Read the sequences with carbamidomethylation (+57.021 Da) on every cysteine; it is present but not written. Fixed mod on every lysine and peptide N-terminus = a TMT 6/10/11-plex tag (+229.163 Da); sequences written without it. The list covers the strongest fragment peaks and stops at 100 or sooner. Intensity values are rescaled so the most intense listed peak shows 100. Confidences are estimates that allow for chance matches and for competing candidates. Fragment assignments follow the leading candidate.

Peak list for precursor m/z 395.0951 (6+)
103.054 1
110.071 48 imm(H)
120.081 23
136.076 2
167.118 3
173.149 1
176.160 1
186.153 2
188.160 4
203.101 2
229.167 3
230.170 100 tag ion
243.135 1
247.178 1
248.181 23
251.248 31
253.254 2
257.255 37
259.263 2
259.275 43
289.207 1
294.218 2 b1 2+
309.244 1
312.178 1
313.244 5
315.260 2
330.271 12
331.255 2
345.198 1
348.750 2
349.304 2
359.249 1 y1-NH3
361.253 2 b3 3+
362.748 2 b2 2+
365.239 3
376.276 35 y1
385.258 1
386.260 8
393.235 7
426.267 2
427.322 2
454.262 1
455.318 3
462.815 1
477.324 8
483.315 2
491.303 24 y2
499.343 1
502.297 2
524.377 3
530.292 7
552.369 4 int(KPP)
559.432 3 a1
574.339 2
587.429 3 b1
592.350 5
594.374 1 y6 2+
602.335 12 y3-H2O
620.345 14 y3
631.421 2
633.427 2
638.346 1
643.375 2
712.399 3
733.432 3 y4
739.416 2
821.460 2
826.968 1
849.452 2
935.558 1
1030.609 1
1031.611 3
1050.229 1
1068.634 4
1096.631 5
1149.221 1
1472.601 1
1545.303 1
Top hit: KHKPPKLEDK
Certainty: 99%
Formula: C95[13C]20H194N21[15N]5O25 | Theoretical neutral mass: 2364.5231 Da | Error: +1.6 ppm | Backbone bonds with an ion: 8 of 9 | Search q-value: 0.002 | Organism: Mytilus galloprovincialis | Observed mass: 2364.527 Da | Residues the ladder does not order: P5-K6

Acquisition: Source species: Mytilus galloprovincialis. Recorded for this sample: run type: fraction series; material: gills; mixed conditions: control, solvent control (acetone) and TDCPP 10 µg/L at 7 and 28 days; extract: high pH reversed-phase peptide fraction; fraction: fraction 7. Cleavage enzyme: trypsin. Analysis was carried out on LTQ Orbitrap Elite.